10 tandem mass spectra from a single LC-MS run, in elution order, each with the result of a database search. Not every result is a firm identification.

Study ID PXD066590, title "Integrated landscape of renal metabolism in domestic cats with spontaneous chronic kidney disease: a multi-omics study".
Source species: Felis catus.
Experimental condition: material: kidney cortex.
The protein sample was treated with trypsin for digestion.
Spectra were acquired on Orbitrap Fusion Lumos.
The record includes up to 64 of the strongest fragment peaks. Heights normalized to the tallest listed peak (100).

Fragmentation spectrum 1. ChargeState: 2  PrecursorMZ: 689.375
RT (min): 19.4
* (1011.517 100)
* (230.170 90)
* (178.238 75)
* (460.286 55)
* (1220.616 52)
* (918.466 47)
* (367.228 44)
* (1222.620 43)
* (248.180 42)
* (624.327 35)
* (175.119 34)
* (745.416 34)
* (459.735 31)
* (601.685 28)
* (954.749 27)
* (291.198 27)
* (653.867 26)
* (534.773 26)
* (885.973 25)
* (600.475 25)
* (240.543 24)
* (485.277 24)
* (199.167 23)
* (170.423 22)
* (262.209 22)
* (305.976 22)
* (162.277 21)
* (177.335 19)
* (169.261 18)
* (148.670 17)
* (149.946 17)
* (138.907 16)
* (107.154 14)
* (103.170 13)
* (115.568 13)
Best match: (+229.16)-HHEAVDSVVR (90%)
Interpreted peaks:
* (1011.517 100) [y9]
* (230.170 90) [intact tag]
* (178.238 75) [?]
* (460.286 55) [y4]
* (1220.616 52) [?]
* (918.466 47) [b6]
* (367.228 44) [b1]
* (1222.620 43) [?]
* (248.180 42) [?]
* (624.327 35) [?]
* (175.119 34) [y1]
* (745.416 34) [y7]
* (459.735 31) [b6++]
* (601.685 28) [?]
* (954.749 27) [?]
* (291.198 27) [?]
* (653.867 26) [?]
* (534.773 26) [?]
* (885.973 25) [?]
* (600.475 25) [?]
* (240.543 24) [?]
* (485.277 24) [?]
* (199.167 23) [?]
* (170.423 22) [?]
* (262.209 22) [?]
* (305.976 22) [?]
* (162.277 21) [?]
* (177.335 19) [?]
* (169.261 18) [?]
* (148.670 17) [?]
* (149.946 17) [?]
* (138.907 16) [?]
* (107.154 14) [?]
* (103.170 13) [?]
* (115.568 13) [?]

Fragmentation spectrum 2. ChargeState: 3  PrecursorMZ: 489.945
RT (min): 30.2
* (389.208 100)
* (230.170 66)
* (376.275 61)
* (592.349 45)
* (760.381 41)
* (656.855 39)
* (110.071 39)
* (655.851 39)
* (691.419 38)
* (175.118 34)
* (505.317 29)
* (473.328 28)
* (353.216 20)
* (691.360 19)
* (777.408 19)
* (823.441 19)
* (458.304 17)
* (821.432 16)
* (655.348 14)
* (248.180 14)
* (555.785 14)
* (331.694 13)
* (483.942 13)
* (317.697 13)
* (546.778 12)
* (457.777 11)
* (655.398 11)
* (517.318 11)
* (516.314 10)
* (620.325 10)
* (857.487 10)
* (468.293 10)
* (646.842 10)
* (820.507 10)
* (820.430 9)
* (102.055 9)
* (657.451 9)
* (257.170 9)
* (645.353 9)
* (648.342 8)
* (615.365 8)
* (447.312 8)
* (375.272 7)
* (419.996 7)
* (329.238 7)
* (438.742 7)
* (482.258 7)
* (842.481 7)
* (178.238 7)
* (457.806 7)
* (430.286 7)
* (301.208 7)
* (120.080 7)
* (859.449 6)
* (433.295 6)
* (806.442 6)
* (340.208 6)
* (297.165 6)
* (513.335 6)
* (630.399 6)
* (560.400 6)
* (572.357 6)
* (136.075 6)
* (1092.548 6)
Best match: (+229.16)-RFEDVSEK(+229.16) (99%)
Interpreted peaks:
* (389.208 100) [b4++]
* (230.170 66) [intact tag]
* (376.275 61) [y1]
* (592.349 45) [y3]
* (760.381 41) [b4-NH3]
* (656.855 39) [?]
* (110.071 39) [?]
* (655.851 39) [?]
* (691.419 38) [y4]
* (175.118 34) [?]
* (505.317 29) [y2]
* (473.328 28) [?]
* (353.216 20) [?]
* (691.360 19) [?]
* (777.408 19) [b4]
* (823.441 19) [?]
* (458.304 17) [?]
* (821.432 16) [?]
* (655.348 14) [?]
* (248.180 14) [?]
* (555.785 14) [?]
* (331.694 13) [b3++]
* (483.942 13) [precursor-H2O+++]
* (317.697 13) [?]
* (546.778 12) [b7++]
* (457.777 11) [?]
* (655.398 11) [?]
* (517.318 11) [?]
* (516.314 10) [b2-NH3]
* (620.325 10) [?]
* (857.487 10) [?]
* (468.293 10) [?]
* (646.842 10) [?]
* (820.507 10) [?]
* (820.430 9) [?]
* (102.055 9) [immonium E]
* (657.451 9) [?]
* (257.170 9) [?]
* (645.353 9) [b3-NH3]
* (648.342 8) [?]
* (615.365 8) [?]
* (447.312 8) [?]
* (375.272 7) [?]
* (419.996 7) [?]
* (329.238 7) [?]
* (438.742 7) [b5++]
* (482.258 7) [b6++]
* (842.481 7) [?]
* (178.238 7) [?]
* (457.806 7) [?]
* (430.286 7) [?]
* (301.208 7) [?]
* (120.080 7) [immonium F]
* (859.449 6) [b5-NH3]
* (433.295 6) [?]
* (806.442 6) [y5]
* (340.208 6) [?]
* (297.165 6) [?]
* (513.335 6) [?]
* (630.399 6) [?]
* (560.400 6) [?]
* (572.357 6) [?]
* (136.075 6) [?]
* (1092.548 6) [b7]

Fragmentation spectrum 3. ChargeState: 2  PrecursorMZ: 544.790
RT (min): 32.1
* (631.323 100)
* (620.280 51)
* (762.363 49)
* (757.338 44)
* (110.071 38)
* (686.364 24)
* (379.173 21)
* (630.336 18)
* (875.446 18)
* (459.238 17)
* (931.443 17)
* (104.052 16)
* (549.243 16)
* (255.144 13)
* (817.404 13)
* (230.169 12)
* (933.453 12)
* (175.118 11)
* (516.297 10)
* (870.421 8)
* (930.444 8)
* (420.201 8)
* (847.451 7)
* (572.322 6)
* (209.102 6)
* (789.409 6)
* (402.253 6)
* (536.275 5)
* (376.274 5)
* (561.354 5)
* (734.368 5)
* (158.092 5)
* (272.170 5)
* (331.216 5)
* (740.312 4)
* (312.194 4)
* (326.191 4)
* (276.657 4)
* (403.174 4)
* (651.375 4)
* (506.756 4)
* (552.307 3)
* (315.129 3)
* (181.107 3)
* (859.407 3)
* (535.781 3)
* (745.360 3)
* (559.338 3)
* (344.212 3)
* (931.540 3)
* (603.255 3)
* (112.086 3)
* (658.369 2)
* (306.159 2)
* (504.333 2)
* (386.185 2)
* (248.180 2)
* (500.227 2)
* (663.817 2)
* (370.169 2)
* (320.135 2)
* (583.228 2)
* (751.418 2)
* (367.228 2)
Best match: (+229.16)-NDLNMPR (99%)
Interpreted peaks:
* (631.323 100) [?]
* (620.280 51) [?]
* (762.363 49) [?]
* (757.338 44) [?]
* (110.071 38) [?]
* (686.364 24) [b4]
* (379.173 21) [?]
* (630.336 18) [y5]
* (875.446 18) [?]
* (459.238 17) [b2]
* (931.443 17) [?]
* (104.052 16) [immonium M]
* (549.243 16) [?]
* (255.144 13) [y2-NH3]
* (817.404 13) [b5]
* (230.169 12) [intact tag]
* (933.453 12) [?]
* (175.118 11) [y1]
* (516.297 10) [?]
* (870.421 8) [?]
* (930.444 8) [?]
* (420.201 8) [?]
* (847.451 7) [?]
* (572.322 6) [b3]
* (209.102 6) [?]
* (789.409 6) [a5]
* (402.253 6) [?]
* (536.275 5) [precursor-NH3++]
* (376.274 5) [?]
* (561.354 5) [?]
* (734.368 5) [?]
* (158.092 5) [y1-NH3]
* (272.170 5) [y2]
* (331.216 5) [?]
* (740.312 4) [?]
* (312.194 4) [?]
* (326.191 4) [?]
* (276.657 4) [?]
* (403.174 4) [?]
* (651.375 4) [?]
* (506.756 4) [?]
* (552.307 3) [?]
* (315.129 3) [?]
* (181.107 3) [?]
* (859.407 3) [?]
* (535.781 3) [precursor-H2O++]
* (745.360 3) [y6]
* (559.338 3) [?]
* (344.212 3) [b1]
* (931.540 3) [?]
* (603.255 3) [?]
* (112.086 3) [immonium R-NH3]
* (658.369 2) [a4]
* (306.159 2) [?]
* (504.333 2) [?]
* (386.185 2) [y3-NH3]
* (248.180 2) [?]
* (500.227 2) [y4-NH3]
* (663.817 2) [?]
* (370.169 2) [?]
* (320.135 2) [?]
* (583.228 2) [?]
* (751.418 2) [?]
* (367.228 2) [?]
Further peaks fit a co-eluting peptide: (+229.16)-TANDMIHAENMR [z=3] - y2 306.159, b2 402.253, y3 420.201, b3 516.297, y4 549.243, y5 620.280, b4 631.323, y6 757.338, b5 762.363, y7 870.421, b6 875.446

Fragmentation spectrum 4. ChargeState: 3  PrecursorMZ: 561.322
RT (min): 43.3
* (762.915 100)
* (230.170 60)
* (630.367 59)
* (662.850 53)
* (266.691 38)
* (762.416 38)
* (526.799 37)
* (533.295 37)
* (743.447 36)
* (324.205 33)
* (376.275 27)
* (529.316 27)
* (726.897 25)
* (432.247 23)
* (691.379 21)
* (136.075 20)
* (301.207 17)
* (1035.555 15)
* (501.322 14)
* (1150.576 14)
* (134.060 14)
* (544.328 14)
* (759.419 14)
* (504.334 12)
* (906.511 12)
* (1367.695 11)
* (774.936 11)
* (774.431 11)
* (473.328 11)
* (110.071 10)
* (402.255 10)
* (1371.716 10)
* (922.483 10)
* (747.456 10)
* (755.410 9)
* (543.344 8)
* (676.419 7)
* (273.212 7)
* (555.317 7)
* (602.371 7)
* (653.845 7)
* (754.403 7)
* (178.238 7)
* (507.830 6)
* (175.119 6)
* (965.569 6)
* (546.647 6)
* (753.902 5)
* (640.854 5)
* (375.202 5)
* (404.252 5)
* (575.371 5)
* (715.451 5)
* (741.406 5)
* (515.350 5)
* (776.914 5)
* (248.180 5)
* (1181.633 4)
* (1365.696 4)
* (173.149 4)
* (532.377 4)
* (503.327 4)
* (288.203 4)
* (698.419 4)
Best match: (+229.16)-ATVELYEDRK(+229.16) (99%)
Interpreted peaks:
* (762.915 100) [?]
* (230.170 60) [intact tag]
* (630.367 59) [b4]
* (662.850 53) [?]
* (266.691 38) [y2++]
* (762.416 38) [?]
* (526.799 37) [y6++]
* (533.295 37) [?]
* (743.447 36) [b5]
* (324.205 33) [y3++]
* (376.275 27) [y1]
* (529.316 27) [?]
* (726.897 25) [?]
* (432.247 23) [?]
* (691.379 21) [y9++]
* (136.075 20) [immonium Y]
* (301.207 17) [b1]
* (1035.555 15) [b7]
* (501.322 14) [b3]
* (1150.576 14) [b8]
* (134.060 14) [?]
* (544.328 14) [?]
* (759.419 14) [y4-NH3]
* (504.334 12) [?]
* (906.511 12) [b6]
* (1367.695 11) [?]
* (774.936 11) [?]
* (774.431 11) [?]
* (473.328 11) [a3]
* (110.071 10) [?]
* (402.255 10) [b2]
* (1371.716 10) [?]
* (922.483 10) [y5-NH3]
* (747.456 10) [?]
* (755.410 9) [?]
* (543.344 8) [?]
* (676.419 7) [?]
* (273.212 7) [a1]
* (555.317 7) [precursor-H2O+++]
* (602.371 7) [a4]
* (653.845 7) [b9++]
* (754.403 7) [?]
* (178.238 7) [?]
* (507.830 6) [?]
* (175.119 6) [?]
* (965.569 6) [?]
* (546.647 6) [?]
* (753.902 5) [?]
* (640.854 5) [y8++]
* (375.202 5) [?]
* (404.252 5) [?]
* (575.371 5) [?]
* (715.451 5) [a5]
* (741.406 5) [?]
* (515.350 5) [y2-NH3]
* (776.914 5) [?]
* (248.180 5) [?]
* (1181.633 4) [y7]
* (1365.696 4) [?]
* (173.149 4) [?]
* (532.377 4) [y2]
* (503.327 4) [?]
* (288.203 4) [?]
* (698.419 4) [?]

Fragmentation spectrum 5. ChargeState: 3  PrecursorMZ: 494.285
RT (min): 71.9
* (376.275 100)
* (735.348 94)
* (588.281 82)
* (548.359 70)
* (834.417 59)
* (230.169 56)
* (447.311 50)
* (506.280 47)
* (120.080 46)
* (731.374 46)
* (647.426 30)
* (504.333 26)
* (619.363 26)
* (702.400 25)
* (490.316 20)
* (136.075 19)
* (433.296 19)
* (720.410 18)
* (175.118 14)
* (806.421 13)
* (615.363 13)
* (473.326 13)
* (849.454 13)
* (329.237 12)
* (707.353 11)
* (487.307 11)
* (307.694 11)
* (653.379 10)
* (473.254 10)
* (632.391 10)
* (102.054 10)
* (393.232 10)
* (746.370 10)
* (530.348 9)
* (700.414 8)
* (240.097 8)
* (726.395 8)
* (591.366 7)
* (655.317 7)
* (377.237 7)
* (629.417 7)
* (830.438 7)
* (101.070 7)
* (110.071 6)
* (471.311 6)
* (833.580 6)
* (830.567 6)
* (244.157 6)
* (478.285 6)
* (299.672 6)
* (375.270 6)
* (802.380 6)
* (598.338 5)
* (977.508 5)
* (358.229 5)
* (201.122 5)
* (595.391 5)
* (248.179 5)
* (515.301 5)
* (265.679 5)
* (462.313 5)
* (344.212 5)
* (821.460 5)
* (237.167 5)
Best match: (+229.16)-NEDFVVTAK(+229.16) (99%)
Interpreted peaks:
* (376.275 100) [y1]
* (735.348 94) [b4]
* (588.281 82) [b3]
* (548.359 70) [y3]
* (834.417 59) [b5]
* (230.169 56) [intact tag]
* (447.311 50) [y2]
* (506.280 47) [?]
* (120.080 46) [immonium F]
* (731.374 46) [?]
* (647.426 30) [y4]
* (504.333 26) [?]
* (619.363 26) [?]
* (702.400 25) [?]
* (490.316 20) [?]
* (136.075 19) [?]
* (433.296 19) [?]
* (720.410 18) [?]
* (175.118 14) [?]
* (806.421 13) [a5]
* (615.363 13) [?]
* (473.326 13) [?]
* (849.454 13) [?]
* (329.237 12) [?]
* (707.353 11) [a4]
* (487.307 11) [?]
* (307.694 11) [?]
* (653.379 10) [?]
* (473.254 10) [b2]
* (632.391 10) [?]
* (102.054 10) [immonium E]
* (393.232 10) [?]
* (746.370 10) [?]
* (530.348 9) [y3-H2O]
* (700.414 8) [?]
* (240.097 8) [?]
* (726.395 8) [?]
* (591.366 7) [?]
* (655.317 7) [?]
* (377.237 7) [?]
* (629.417 7) [y4-H2O]
* (830.438 7) [?]
* (101.070 7) [?]
* (110.071 6) [?]
* (471.311 6) [?]
* (833.580 6) [?]
* (830.567 6) [?]
* (244.157 6) [?]
* (478.285 6) [?]
* (299.672 6) [?]
* (375.270 6) [?]
* (802.380 6) [?]
* (598.338 5) [?]
* (977.508 5) [?]
* (358.229 5) [?]
* (201.122 5) [internal VT]
* (595.391 5) [?]
* (248.179 5) [?]
* (515.301 5) [?]
* (265.679 5) [y3-H2O++]
* (462.313 5) [?]
* (344.212 5) [b1]
* (821.460 5) [?]
* (237.167 5) [?]
Further peaks fit a co-eluting peptide: (+229.16)-DGLTDVYNK(+229.16) [z=3] - y2 490.316, b3 515.301, y3 653.379, b5 731.374, b6 830.438

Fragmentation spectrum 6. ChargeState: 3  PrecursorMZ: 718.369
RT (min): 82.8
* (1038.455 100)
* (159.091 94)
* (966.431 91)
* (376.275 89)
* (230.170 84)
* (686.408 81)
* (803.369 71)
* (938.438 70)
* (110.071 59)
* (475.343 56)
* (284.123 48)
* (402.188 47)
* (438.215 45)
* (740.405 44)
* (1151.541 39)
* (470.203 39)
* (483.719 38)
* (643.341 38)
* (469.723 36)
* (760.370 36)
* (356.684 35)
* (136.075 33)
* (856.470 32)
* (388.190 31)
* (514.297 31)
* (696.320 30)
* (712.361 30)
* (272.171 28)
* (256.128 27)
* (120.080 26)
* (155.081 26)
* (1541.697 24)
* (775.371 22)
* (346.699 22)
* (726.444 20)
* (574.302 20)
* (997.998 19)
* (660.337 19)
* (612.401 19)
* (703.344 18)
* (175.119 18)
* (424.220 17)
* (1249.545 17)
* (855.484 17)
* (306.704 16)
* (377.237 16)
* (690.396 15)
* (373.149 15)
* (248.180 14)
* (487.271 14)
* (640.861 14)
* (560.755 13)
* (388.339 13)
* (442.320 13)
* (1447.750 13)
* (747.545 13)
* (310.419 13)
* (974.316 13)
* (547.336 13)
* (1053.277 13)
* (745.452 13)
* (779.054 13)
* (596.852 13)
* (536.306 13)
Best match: (+229.16)-QESEGYDLFENHVK(+229.16) (99%)
Interpreted peaks:
* (1038.455 100) [b7]
* (159.091 94) [?]
* (966.431 91) [?]
* (376.275 89) [y1]
* (230.170 84) [intact tag]
* (686.408 81) [?]
* (803.369 71) [?]
* (938.438 70) [?]
* (110.071 59) [immonium H]
* (475.343 56) [y2]
* (284.123 48) [?]
* (402.188 47) [?]
* (438.215 45) [?]
* (740.405 44) [?]
* (1151.541 39) [b8]
* (470.203 39) [?]
* (483.719 38) [?]
* (643.341 38) [?]
* (469.723 36) [?]
* (760.370 36) [b5]
* (356.684 35) [?]
* (136.075 33) [immonium Y]
* (856.470 32) [?]
* (388.190 31) [?]
* (514.297 31) [?]
* (696.320 30) [?]
* (712.361 30) [precursor-H2O+++]
* (272.171 28) [?]
* (256.128 27) [?]
* (120.080 26) [immonium F]
* (155.081 26) [?]
* (1541.697 24) [b11]
* (775.371 22) [?]
* (346.699 22) [?]
* (726.444 20) [y4]
* (574.302 20) [b3]
* (997.998 19) [?]
* (660.337 19) [?]
* (612.401 19) [y3]
* (703.344 18) [b4]
* (175.119 18) [?]
* (424.220 17) [?]
* (1249.545 17) [?]
* (855.484 17) [y5]
* (306.704 16) [y3++]
* (377.237 16) [?]
* (690.396 15) [?]
* (373.149 15) [?]
* (248.180 14) [?]
* (487.271 14) [b2]
* (640.861 14) [?]
* (560.755 13) [?]
* (388.339 13) [?]
* (442.320 13) [?]
* (1447.750 13) [?]
* (747.545 13) [?]
* (310.419 13) [?]
* (974.316 13) [?]
* (547.336 13) [?]
* (1053.277 13) [?]
* (745.452 13) [?]
* (779.054 13) [?]
* (596.852 13) [?]
* (536.306 13) [?]

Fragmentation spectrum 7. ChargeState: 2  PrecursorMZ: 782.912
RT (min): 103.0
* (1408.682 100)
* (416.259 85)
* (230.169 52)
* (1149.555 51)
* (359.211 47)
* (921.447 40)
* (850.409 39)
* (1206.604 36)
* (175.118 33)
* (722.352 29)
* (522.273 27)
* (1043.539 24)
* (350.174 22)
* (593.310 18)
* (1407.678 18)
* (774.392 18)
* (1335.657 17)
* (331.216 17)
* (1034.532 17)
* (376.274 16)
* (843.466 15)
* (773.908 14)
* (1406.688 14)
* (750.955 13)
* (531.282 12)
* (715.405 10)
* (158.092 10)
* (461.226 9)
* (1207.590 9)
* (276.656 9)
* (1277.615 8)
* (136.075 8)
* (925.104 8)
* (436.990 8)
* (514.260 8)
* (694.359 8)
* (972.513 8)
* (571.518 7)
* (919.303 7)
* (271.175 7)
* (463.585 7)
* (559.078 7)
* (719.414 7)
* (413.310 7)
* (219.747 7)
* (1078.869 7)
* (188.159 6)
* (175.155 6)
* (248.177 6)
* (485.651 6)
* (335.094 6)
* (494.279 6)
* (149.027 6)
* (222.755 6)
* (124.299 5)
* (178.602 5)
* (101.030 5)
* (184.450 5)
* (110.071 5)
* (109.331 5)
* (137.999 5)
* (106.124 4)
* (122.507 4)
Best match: (+229.16)-EYAEQALDQLR (99%)
Interpreted peaks:
* (1408.682 100) [?]
* (416.259 85) [y3]
* (230.169 52) [intact tag]
* (1149.555 51) [b8]
* (359.211 47) [b1]
* (921.447 40) [b6]
* (850.409 39) [b5]
* (1206.604 36) [y10]
* (175.118 33) [y1]
* (722.352 29) [b4]
* (522.273 27) [b2]
* (1043.539 24) [y9]
* (350.174 22) [?]
* (593.310 18) [b3]
* (1407.678 18) [?]
* (774.392 18) [precursor-NH3++]
* (1335.657 17) [?]
* (331.216 17) [a1]
* (1034.532 17) [b7]
* (376.274 16) [?]
* (843.466 15) [y7]
* (773.908 14) [precursor-H2O++]
* (1406.688 14) [?]
* (750.955 13) [?]
* (531.282 12) [y4]
* (715.405 10) [y6]
* (158.092 10) [y1-NH3]
* (461.226 9) [?]
* (1207.590 9) [?]
* (276.656 9) [?]
* (1277.615 8) [b9]
* (136.075 8) [immonium Y]
* (925.104 8) [?]
* (436.990 8) [?]
* (514.260 8) [y4-NH3]
* (694.359 8) [a4]
* (972.513 8) [y8]
* (571.518 7) [?]
* (919.303 7) [?]
* (271.175 7) [y2-NH3]
* (463.585 7) [?]
* (559.078 7) [?]
* (719.414 7) [?]
* (413.310 7) [?]
* (219.747 7) [?]
* (1078.869 7) [?]
* (188.159 6) [?]
* (175.155 6) [?]
* (248.177 6) [?]
* (485.651 6) [?]
* (335.094 6) [?]
* (494.279 6) [a2]
* (149.027 6) [?]
* (222.755 6) [?]
* (124.299 5) [?]
* (178.602 5) [?]
* (101.030 5) [?]
* (184.450 5) [?]
* (110.071 5) [?]
* (109.331 5) [?]
* (137.999 5) [?]
* (106.124 4) [?]
* (122.507 4) [?]

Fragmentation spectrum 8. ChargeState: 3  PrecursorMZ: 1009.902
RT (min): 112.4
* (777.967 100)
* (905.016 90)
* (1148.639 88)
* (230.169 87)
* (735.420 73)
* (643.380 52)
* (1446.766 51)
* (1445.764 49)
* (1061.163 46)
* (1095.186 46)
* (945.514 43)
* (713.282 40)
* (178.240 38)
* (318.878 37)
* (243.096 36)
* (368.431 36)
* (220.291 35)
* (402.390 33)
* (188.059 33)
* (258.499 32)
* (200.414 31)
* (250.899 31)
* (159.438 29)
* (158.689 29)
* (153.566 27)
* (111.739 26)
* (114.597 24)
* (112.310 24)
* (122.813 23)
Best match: (+229.16)-EQSGLSPK(+229.16)PSLPEAPPVTSPPLAGGR (60%)
Interpreted peaks:
* (777.967 100) [?]
* (905.016 90) [b13++]
* (1148.639 88) [y12]
* (230.169 87) [intact tag]
* (735.420 73) [b10++]
* (643.380 52) [b8++]
* (1446.766 51) [y15 isotope]
* (1445.764 49) [y15]
* (1061.163 46) [?]
* (1095.186 46) [?]
* (945.514 43) [?]
* (713.282 40) [?]
* (178.240 38) [?]
* (318.878 37) [?]
* (243.096 36) [?]
* (368.431 36) [?]
* (220.291 35) [?]
* (402.390 33) [?]
* (188.059 33) [?]
* (258.499 32) [?]
* (200.414 31) [?]
* (250.899 31) [?]
* (159.438 29) [?]
* (158.689 29) [?]
* (153.566 27) [?]
* (111.739 26) [?]
* (114.597 24) [?]
* (112.310 24) [?]
* (122.813 23) [?]

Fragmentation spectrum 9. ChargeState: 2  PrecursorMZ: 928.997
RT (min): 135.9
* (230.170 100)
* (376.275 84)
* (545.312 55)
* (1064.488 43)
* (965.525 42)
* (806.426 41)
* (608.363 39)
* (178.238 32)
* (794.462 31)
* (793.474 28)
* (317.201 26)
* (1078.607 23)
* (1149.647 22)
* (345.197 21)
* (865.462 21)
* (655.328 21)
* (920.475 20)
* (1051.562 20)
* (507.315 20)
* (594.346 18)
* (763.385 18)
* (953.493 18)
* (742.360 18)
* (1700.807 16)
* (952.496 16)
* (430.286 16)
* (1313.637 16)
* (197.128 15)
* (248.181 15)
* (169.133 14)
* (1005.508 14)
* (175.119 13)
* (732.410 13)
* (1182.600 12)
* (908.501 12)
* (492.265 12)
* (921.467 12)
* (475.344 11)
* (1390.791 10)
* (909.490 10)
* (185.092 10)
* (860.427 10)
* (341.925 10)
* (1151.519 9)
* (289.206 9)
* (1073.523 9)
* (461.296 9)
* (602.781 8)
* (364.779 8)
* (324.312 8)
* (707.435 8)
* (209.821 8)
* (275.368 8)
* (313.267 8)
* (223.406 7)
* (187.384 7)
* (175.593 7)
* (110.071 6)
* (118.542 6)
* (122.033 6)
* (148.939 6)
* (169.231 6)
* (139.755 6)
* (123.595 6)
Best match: (+229.16)-DFYSPLVPDSMK(+229.16) (99%)
Interpreted peaks:
* (230.170 100) [intact tag]
* (376.275 84) [y1]
* (545.312 55) [?]
* (1064.488 43) [?]
* (965.525 42) [?]
* (806.426 41) [y5]
* (608.363 39) [?]
* (178.238 32) [?]
* (794.462 31) [?]
* (793.474 28) [?]
* (317.201 26) [a1]
* (1078.607 23) [?]
* (1149.647 22) [?]
* (345.197 21) [b1]
* (865.462 21) [?]
* (655.328 21) [b3]
* (920.475 20) [precursor-NH3++]
* (1051.562 20) [b7]
* (507.315 20) [y2]
* (594.346 18) [y3]
* (763.385 18) [?]
* (953.493 18) [b6 isotope]
* (742.360 18) [b4]
* (1700.807 16) [?]
* (952.496 16) [b6]
* (430.286 16) [?]
* (1313.637 16) [?]
* (197.128 15) [?]
* (248.181 15) [?]
* (169.133 14) [?]
* (1005.508 14) [?]
* (175.119 13) [?]
* (732.410 13) [?]
* (1182.600 12) [?]
* (908.501 12) [?]
* (492.265 12) [b2]
* (921.467 12) [?]
* (475.344 11) [?]
* (1390.791 10) [?]
* (909.490 10) [?]
* (185.092 10) [?]
* (860.427 10) [?]
* (341.925 10) [?]
* (1151.519 9) [?]
* (289.206 9) [?]
* (1073.523 9) [?]
* (461.296 9) [?]
* (602.781 8) [?]
* (364.779 8) [?]
* (324.312 8) [?]
* (707.435 8) [?]
* (209.821 8) [?]
* (275.368 8) [?]
* (313.267 8) [?]
* (223.406 7) [?]
* (187.384 7) [?]
* (175.593 7) [?]
* (110.071 6) [?]
* (118.542 6) [?]
* (122.033 6) [?]
* (148.939 6) [?]
* (169.231 6) [?]
* (139.755 6) [?]
* (123.595 6) [?]

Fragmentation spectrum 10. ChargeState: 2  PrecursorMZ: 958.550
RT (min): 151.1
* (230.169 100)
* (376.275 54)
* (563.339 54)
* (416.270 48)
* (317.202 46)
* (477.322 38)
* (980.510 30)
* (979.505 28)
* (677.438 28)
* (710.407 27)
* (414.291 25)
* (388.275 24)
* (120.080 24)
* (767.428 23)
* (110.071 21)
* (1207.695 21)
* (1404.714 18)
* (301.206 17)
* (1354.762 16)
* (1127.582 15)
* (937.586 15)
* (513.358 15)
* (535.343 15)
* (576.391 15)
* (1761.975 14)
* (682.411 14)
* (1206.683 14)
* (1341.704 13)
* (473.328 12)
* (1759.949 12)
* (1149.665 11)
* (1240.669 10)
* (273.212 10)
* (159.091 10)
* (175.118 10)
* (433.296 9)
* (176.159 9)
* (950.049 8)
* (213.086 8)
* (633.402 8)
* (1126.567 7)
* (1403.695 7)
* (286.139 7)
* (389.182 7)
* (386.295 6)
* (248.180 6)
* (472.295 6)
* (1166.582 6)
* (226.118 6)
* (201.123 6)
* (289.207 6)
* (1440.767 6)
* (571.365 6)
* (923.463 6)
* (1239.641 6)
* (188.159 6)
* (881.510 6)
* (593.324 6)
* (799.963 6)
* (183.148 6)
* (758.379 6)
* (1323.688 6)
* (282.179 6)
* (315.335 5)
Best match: (+229.16)-SVFFGPDFITVTK(+229.16) (99%)
Interpreted peaks:
* (230.169 100) [intact tag]
* (376.275 54) [y1]
* (563.339 54) [b3]
* (416.270 48) [b2]
* (317.202 46) [b1]
* (477.322 38) [y2]
* (980.510 30) [b7 isotope]
* (979.505 28) [b7]
* (677.438 28) [y4]
* (710.407 27) [b4]
* (414.291 25) [?]
* (388.275 24) [a2]
* (120.080 24) [immonium F]
* (767.428 23) [b5]
* (110.071 21) [?]
* (1207.695 21) [?]
* (1404.714 18) [?]
* (301.206 17) [?]
* (1354.762 16) [?]
* (1127.582 15) [?]
* (937.586 15) [y6]
* (513.358 15) [?]
* (535.343 15) [a3]
* (576.391 15) [y3]
* (1761.975 14) [?]
* (682.411 14) [a4]
* (1206.683 14) [y9]
* (1341.704 13) [?]
* (473.328 12) [?]
* (1759.949 12) [?]
* (1149.665 11) [y8]
* (1240.669 10) [?]
* (273.212 10) [?]
* (159.091 10) [?]
* (175.118 10) [?]
* (433.296 9) [?]
* (176.159 9) [?]
* (950.049 8) [?]
* (213.086 8) [internal PD]
* (633.402 8) [?]
* (1126.567 7) [b8]
* (1403.695 7) [?]
* (286.139 7) [?]
* (389.182 7) [?]
* (386.295 6) [?]
* (248.180 6) [?]
* (472.295 6) [?]
* (1166.582 6) [?]
* (226.118 6) [?]
* (201.123 6) [internal TV]
* (289.207 6) [a1]
* (1440.767 6) [?]
* (571.365 6) [?]
* (923.463 6) [?]
* (1239.641 6) [?]
* (188.159 6) [?]
* (881.510 6) [?]
* (593.324 6) [?]
* (799.963 6) [?]
* (183.148 6) [?]
* (758.379 6) [?]
* (1323.688 6) [?]
* (282.179 6) [?]
* (315.335 5) [?]